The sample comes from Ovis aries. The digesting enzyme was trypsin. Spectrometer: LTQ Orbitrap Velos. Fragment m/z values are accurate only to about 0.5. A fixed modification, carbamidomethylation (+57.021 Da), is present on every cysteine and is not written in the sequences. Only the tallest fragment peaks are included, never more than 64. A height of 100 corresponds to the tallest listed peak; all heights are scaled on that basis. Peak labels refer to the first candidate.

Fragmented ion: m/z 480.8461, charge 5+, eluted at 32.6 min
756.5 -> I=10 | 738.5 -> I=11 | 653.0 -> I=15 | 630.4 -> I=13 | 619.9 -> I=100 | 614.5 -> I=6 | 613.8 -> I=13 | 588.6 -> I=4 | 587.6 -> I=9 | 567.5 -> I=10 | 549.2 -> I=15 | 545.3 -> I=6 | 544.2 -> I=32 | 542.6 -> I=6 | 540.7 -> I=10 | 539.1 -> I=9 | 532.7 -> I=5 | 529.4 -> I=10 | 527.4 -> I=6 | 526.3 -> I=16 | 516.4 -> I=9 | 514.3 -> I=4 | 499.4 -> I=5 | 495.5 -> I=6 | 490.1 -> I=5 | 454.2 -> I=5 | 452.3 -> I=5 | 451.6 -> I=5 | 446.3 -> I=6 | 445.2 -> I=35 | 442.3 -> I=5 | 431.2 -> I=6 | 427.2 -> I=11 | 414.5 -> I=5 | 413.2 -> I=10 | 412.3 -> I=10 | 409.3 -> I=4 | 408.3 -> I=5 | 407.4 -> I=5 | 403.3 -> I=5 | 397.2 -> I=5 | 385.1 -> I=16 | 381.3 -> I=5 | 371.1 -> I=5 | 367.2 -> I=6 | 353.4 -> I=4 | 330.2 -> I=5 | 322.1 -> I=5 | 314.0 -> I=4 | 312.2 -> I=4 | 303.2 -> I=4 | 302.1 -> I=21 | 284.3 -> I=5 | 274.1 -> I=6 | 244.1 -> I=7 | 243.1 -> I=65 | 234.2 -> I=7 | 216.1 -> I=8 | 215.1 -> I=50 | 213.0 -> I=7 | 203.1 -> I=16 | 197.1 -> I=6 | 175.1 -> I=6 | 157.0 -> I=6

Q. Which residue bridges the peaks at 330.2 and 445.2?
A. A gap of 115.0 fits aspartate (D), residue mass 115.0.

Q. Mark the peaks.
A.
234.2: y2
442.3: y4
529.4: y5
630.4: y6
539.1: y11^2
567.5: y12^2
549.2: y16^3
587.6: y17^3
619.9: y18^3
653.0: y19^3
243.1: b2
330.2: b3
445.2: b4
544.2: b5
756.5: b7
427.2: b4-H2O
526.3: b5-H2O
738.5: b7-H2O
215.1: a2
302.1: a3
516.4: a5
446.3: b4 iso1
527.4: b5-H2O iso1
545.3: b5 iso1

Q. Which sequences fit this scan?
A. LESDVPDLREIGSSGSKTSAHSK
Estimated confidence: 99%

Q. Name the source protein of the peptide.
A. Fibrinogen alpha chain (JEQ12_007053, A0A835ZZ97), residues 567 to 589 (shared; other genes: 1).